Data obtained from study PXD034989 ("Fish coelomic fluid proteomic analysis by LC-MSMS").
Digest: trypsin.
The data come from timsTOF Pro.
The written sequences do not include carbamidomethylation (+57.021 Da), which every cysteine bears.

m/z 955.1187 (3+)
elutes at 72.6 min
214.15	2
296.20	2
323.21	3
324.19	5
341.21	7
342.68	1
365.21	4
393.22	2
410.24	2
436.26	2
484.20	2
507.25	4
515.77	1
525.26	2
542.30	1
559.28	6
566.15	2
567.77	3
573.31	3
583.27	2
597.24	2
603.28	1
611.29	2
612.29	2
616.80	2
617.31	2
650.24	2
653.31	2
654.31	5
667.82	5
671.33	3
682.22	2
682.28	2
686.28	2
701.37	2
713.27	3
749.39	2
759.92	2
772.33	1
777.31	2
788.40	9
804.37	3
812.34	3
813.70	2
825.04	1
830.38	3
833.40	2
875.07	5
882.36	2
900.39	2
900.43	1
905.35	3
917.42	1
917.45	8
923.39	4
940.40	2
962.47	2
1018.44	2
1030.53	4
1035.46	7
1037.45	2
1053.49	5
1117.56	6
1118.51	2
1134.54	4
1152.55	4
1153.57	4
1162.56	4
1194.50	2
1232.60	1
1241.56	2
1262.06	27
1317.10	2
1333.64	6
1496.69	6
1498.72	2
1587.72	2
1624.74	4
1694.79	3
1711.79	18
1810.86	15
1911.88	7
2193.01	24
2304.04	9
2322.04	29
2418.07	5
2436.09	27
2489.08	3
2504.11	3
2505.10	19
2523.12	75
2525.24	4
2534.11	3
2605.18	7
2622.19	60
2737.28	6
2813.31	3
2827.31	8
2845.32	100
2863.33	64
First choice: (pyro)-QLVSNENGDLVSQYTDSLESQHAFAK - secure
Mods: cyclisation to pyroglutamate on the N-terminus | Elemental formula: C123H187N33O46 | Calculated mass: 2862.3308 Da | Bond coverage: 18 of 25 | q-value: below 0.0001 | Precursor neutral mass: 2862.334 Da | Residues whose order the peaks leave open: Q1-V3, S4-N5, N7-D9, F24-K26
Labelled peaks: [(296.20, "a3+"), (324.19, "b3+"), (342.68, "y6-NH3++"), (365.21, "y3+"), (393.22, "b4-H2O+"), (436.26, "y4+"), (507.25, "b5-H2O+"), (515.77, "y9++"), (525.26, "b5+"), (559.28, "y10++"), (573.31, "y5+"), (616.80, "y11++"), (654.31, "b6+"), (701.37, "y6+"), (788.40, "y7+"), (804.37, "y14-NH3++"), (900.43, "y8-NH3+"), (917.45, "y8+"), (923.39, "b9-NH3+"), (940.40, "b9+"), (962.47, "y17++"), (1030.53, "y9+"), (1035.46, "b10-H2O+"), (1053.49, "b10+"), (1117.56, "y10+"), (1134.54, "b11-H2O+"), (1152.55, "b11+"), (1232.60, "y11+"), (1241.56, "b23-NH3++"), (1262.06, "y23-NH3++"), (1333.64, "y12+"), (1496.69, "y13+"), (1624.74, "y14+"), (1694.79, "y15-NH3+"), (1711.79, "y15+"), (1810.86, "y16+"), (2193.01, "y20-NH3+"), (2322.04, "y21-NH3+"), (2436.09, "y22-NH3+"), (2523.12, "y23-NH3+"), (2622.19, "y24-NH3+"), (2863.33, "precursor+")]